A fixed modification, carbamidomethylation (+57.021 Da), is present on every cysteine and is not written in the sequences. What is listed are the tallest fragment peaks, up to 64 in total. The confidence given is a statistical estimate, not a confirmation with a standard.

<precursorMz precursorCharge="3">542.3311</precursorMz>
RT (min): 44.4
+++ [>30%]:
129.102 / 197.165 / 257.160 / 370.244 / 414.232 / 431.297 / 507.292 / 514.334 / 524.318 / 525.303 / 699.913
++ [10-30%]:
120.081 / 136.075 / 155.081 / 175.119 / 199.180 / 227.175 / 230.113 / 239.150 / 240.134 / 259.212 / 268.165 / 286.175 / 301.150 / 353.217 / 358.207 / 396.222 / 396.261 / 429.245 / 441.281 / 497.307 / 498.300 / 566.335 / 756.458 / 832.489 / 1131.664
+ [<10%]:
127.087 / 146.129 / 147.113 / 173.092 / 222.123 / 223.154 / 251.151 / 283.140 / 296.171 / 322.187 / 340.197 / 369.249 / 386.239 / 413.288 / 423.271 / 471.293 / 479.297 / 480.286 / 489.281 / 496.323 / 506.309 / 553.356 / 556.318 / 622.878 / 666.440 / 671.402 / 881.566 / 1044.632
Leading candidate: ILGPLSYSKIKHLR (confidence 0.90)
Mods: none | Chemical formula: C76H129N21O18 | Monoisotopic mass: 1623.9824 Da | Matched intensity: 17% | Backbone bonds with an ion: 10 of 13 | Protein: Lumican (LUM, P51884) | Location: 297-310 | Taxon: Homo sapiens | Neutral mass: 1623.971 Da | Order not shown by the fragments: S8-K9, K11-L13
Ions assigned: immonium Y = 136.075 | y1 = 175.119 | a2 = 199.180 | b2 = 227.175 | b9(2+) = 480.286 | y4 = 553.356 | y9(2+) = 566.335 | y10(2+) = 622.878 | y5 = 666.440 | y11(2+) = 671.402 | y12(2+) = 699.913 | y13(2+) = 756.458 | y7 = 881.566 | y8 = 1044.632 | y9 = 1131.664

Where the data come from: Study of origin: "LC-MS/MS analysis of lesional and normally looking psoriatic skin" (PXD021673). Source species: Homo sapiens. The protein sample was treated with trypsin for digestion. Tandem mass spectra were obtained on Q Exactive by means of HCD fragmentation.